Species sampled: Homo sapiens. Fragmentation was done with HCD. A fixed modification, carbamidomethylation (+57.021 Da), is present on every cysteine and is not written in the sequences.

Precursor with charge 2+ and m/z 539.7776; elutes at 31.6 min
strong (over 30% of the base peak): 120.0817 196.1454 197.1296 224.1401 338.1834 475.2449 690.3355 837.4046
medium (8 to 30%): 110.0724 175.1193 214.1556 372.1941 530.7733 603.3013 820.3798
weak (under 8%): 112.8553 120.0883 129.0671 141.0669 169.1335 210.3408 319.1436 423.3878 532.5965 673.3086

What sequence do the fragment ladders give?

Precursor record: m/z 539.7776 | charge 2+ | neutral mass 1077.541 Da.

y-ion series, C-terminus onward, starting at 19.018 (water plus a proton):
y1 175.1193: +156.1015 = R
y2 338.1834: +163.0641 = Y
y3 475.2449: +137.0615 = H
y4 603.3013: +128.0564 = Q
y5 690.3355: +87.0342 = S
y6 837.4046: +147.0691 = F
MH+ minus the last y ion: 241.14 = a gap that could be L/I + Q

What the steps support is [gap 241.14]FSQHYR; they leave the rest open.

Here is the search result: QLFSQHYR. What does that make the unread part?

241.14: QL, 241.143 by calculation
Whole peptide: calculated 1077.536 Da, measured 1077.541.

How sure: secure
Peak annotations:
837.4046 → y6
690.3355 → y5
120.0817 → immonium F
475.2449 → y3
338.1834 → y2
224.1401 → b2-18
530.7733 → prec-18(2+)
175.1193 → y1
214.1556 → a2
820.3798 → y6-17
110.0724 → immonium H
603.3013 → y4
372.1941 → b3-17
673.3086 → y5-17